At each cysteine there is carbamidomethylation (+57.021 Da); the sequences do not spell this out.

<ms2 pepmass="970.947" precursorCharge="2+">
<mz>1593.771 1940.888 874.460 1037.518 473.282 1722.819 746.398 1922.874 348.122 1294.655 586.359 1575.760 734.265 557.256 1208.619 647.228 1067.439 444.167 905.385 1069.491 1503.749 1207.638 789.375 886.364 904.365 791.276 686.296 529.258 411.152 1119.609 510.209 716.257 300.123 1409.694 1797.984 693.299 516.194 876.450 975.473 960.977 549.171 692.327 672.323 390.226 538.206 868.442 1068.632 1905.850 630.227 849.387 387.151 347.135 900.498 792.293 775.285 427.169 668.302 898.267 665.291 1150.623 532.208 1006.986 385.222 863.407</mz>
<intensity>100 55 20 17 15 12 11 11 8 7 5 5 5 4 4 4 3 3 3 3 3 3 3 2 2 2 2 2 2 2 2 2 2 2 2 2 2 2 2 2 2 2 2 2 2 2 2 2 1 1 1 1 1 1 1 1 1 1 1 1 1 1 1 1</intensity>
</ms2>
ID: SMEPSDSGLYQCIAQVR
Estimated confidence: confident
Modified residues: only the fixed ones
Elemental formula: C80H129N23O29S2
Calculated monoisotopic mass: 1939.8768 Da
Explained intensity: 78%
Bonds covered: 11 of 16
Protein: Matrix-remodeling-associated protein 5 (MXRA5, Q9NR99)
Residues: 544-560
Taxon: Homo sapiens
Fragment annotation: 348.122 = b3 | 385.222 = y3-NH3 | 387.151 = PSDS internal | 427.169 = b4-H2O | 473.282 = y4 | 532.208 = b5 | 557.256 = PSDSGL internal | 586.359 = y5 | 647.228 = b6 | 716.257 = b7-H2O | 734.265 = b7 | 746.398 = y6 | 791.276 = b8 | 874.460 = y7 | 886.364 = b9-H2O | 904.365 = b9 | 1037.518 = y8 | 1067.439 = b10 | 1150.623 = y9 | 1207.638 = y10 | 1294.655 = y11 | 1409.694 = y12 | 1575.760 = y14-H2O | 1593.771 = y14 | 1722.819 = y15 | 1940.888 = parent

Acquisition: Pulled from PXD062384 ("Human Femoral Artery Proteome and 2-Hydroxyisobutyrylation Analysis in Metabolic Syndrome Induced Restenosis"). Sample: Homo sapiens. The study examines how metabolic syndrome relates to restenosis after stenting in peripheral arterial disease, profiling the proteome and lysine 2-hydroxyisobutyrylation (Khib) in human femoral artery tissue. Whole-proteome and Khib-modified peptide analyses were performed on restenotic vessels from patients with and without metabolic syndrome. Proteins were digested with trypsin. Acquisition was done on timsTOF Pro. Processing: isotope clusters collapsed and converted to charge 1; other peaks left as measured.